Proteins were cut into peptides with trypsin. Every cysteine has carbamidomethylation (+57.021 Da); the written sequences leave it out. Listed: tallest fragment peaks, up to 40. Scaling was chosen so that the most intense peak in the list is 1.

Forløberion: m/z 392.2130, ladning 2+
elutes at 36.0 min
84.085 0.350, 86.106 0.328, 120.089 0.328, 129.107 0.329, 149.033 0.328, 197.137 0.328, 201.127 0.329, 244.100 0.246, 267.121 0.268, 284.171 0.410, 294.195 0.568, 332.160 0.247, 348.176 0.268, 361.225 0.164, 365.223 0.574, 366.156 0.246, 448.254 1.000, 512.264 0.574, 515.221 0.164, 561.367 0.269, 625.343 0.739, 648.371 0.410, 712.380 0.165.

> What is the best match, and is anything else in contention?
ASIM[Oxidation]AFK 95%

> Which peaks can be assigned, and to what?
y3 +AFK 365.223; y5 +IM[Oxidation] 625.343; y6 +S 712.380; y4-CH4SO 448.254; y6-CH4SO 648.371; y6-NH3²⁺ 348.176

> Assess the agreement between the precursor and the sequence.
Calculated m/z 392.2071 implies an error of +15.0 ppm.